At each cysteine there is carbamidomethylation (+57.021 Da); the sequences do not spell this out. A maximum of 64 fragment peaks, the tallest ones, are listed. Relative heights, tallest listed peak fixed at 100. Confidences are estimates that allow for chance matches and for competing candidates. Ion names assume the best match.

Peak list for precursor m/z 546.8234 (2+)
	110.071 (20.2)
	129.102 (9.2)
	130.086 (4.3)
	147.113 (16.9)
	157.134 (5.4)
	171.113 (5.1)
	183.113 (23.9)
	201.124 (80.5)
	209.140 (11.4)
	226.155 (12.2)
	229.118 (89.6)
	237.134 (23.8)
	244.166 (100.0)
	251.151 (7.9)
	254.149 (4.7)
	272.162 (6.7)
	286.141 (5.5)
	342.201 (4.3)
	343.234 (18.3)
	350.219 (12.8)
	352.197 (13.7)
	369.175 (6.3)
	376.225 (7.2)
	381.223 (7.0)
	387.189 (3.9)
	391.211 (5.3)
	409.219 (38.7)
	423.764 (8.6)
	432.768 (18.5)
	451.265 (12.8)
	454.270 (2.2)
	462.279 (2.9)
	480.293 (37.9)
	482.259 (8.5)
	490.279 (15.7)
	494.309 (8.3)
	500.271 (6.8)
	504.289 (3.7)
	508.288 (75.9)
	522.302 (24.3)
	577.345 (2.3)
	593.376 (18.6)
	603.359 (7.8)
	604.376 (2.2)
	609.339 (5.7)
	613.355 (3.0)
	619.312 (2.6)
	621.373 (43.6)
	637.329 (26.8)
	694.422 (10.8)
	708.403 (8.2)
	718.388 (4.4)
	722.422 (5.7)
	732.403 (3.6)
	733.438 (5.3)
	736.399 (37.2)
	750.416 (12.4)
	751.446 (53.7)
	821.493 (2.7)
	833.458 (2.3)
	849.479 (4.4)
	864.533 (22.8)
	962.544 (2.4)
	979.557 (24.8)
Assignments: 244.166 = y2; 229.118 = b2; 201.124 = a2; 751.446 = y7; 409.219 = internal GTIH; 480.293 = y4; 979.557 = y9; 237.134 = internal HV; 864.533 = y8; 110.071 = imm(H); 593.376 = y5; 432.768 = y8++; 343.234 = y3; 147.113 = y1; 490.279 = y9++; 352.197 = internal TIH; 451.265 = internal TIHV; 350.219 = internal IHV; 750.416 = b7; 226.155 = y2-H2O; 209.140 = internal HV-CO; 694.422 = y6; 129.102 = y1-H2O; 423.764 = y8-H2O++; 482.259 = b5-H2O; 251.151 = internal IH; 376.225 = y7++; 500.271 = b5; 272.162 = internal LGT; 722.422 = a7; 286.141 = internal DLG; 733.438 = y7-H2O; 171.113 = internal LG; 254.149 = internal LGT-H2O; 849.479 = b8; 130.086 = y1-NH3; 342.201 = b3; 387.189 = internal DLGT; 732.403 = b7-H2O; 613.355 = b6; 462.279 = y4-H2O; 821.493 = a8
Likeliest peptide: LDLGTIHVPK
P(correct): 0.99
PTMs: none; Molecular formula: C50H85N13O14; Precursor error: -1.5 ppm; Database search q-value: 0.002; Source protein: Serine-repeat antigen protein 6 (SERA6, Q9TY96); Precursor neutral mass: 1091.632 Da

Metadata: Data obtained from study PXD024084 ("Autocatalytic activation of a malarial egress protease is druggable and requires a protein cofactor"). The biological material was derived from Plasmodium falciparum 3D7. Sample details: material: schizonts (in human erythrocytes); extract: anti-HA immunoprecipitate, SDS-PAGE gel band; fraction: gel band E. Protein cleavage by trypsin. The mass spectrometer used was Orbitrap Fusion Lumos, with HCD as the fragmentation method.